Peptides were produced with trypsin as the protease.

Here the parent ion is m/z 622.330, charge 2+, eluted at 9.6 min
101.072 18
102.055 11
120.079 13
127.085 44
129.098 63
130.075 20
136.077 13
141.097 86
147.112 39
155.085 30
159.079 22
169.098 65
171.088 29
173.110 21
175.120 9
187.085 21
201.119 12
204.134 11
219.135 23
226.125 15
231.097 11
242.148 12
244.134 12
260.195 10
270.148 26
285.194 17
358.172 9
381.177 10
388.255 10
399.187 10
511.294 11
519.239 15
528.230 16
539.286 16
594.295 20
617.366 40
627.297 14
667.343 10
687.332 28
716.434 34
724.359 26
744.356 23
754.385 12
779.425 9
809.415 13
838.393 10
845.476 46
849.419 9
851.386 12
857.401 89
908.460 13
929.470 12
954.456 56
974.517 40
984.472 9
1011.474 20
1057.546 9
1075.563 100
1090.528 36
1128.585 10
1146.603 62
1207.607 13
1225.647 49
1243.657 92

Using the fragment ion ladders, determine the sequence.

Neutral precursor mass: 1242.645 Da, from m/z 622.330 at charge 2+.

y ladder (C-terminus first), start = water + proton (19.018):
y1 147.112: +128.094 = K
y2 260.195: +113.083 = L/I
y3 388.255: +128.060 = Q
y5 617.366: +229.111 = a gap consistent with Q + T
y6 716.434: +99.068 = V
y7 845.476: +129.042 = E
y8 974.517: +129.041 = E
y9 1075.563: +101.046 = T
y10 1146.603: +71.040 = A
Spacing between the final y ion and MH+: 97.05 = P

Here is the b series, read from the N-terminus and starting from a proton (1.007):
b2 169.098: +168.091 = a gap consistent with A + P
b3 270.148: +101.050 = T
b4 399.187: +129.039 = E
b5 528.230: +129.043 = E
b6 627.297: +99.067 = V
b ion 984.472: +357.175 = a gap of unknown composition
Delta mass, final b ion to full peptide (MH+ minus water): 241.17 = a gap consistent with K + L/I

What the steps support is PATEEV[229.111]QLK; they leave the rest open. L = Leu or Ile.

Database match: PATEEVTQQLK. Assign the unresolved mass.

TQ weighs 229.106, for the gap of 229.111.
The peptide's calculated mass is 1242.646 Da.

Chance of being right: 99%
Peaks accounted for:
ion	m/z
imm. Q	101.072
imm. E	102.055
y1	147.112
b2	169.098
a3	242.148
y2	260.195
b3	270.148
int(TQQ)	358.172
b4-H2O	381.177
y3	388.255
b4	399.187
b5	528.230
y5	617.366
b6	627.297
y6	716.434
b8-H2O	838.393
y7	845.476
y8	974.517
b9	984.472
y9-H2O	1057.546
y9	1075.563
y10-H2O	1128.585
y10	1146.603
p	1243.657